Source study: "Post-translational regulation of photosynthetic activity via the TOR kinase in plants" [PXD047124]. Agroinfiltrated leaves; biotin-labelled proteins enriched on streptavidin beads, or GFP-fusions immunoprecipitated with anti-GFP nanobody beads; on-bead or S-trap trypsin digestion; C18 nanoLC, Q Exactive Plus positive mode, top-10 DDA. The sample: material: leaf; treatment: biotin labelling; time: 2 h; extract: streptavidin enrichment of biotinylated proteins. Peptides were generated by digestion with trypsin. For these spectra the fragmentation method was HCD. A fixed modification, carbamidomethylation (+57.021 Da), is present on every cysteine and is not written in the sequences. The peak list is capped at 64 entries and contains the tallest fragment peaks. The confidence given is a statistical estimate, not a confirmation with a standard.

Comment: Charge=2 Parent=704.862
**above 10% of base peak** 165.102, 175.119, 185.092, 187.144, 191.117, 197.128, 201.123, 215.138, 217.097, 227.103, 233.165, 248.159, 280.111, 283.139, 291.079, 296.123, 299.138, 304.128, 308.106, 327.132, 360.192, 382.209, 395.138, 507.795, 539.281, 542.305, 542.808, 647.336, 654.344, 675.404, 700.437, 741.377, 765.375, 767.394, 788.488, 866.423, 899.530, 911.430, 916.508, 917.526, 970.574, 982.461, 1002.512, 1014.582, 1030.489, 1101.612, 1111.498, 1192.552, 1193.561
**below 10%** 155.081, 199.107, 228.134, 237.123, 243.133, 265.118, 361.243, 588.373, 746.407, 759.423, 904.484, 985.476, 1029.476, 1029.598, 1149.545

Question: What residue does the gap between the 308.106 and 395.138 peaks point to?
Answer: gap=87.032; residue=serine (S); residue mass=87.032

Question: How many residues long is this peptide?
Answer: It contains 12 residues.

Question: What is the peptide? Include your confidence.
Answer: FCSPELSNIITK (near certain, 99%)

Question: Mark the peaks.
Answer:
| m/z | ion |
|---|---|
| 248.159 | y2 |
| 361.243 | y3 |
| 588.373 | y5 |
| 675.404 | y6 |
| 788.488 | y7 |
| 917.526 | y8 |
| 1014.582 | y9 |
| 507.795 | y9(2+) |
| 1101.612 | y10 |
| 308.106 | b2 |
| 395.138 | b3 |
| 542.305 | y10-H2O(2+) |
| 280.111 | a2 |
| 654.344 | int PELSNI |
| 542.808 | y10-H2O(2+) isotope |
Likely co-fragmented peptide: LTYYTPEYQTK (2+, m/z 703.85): b2 215.138, y4 539.281, y6 765.375, y7 866.423, y9 1192.552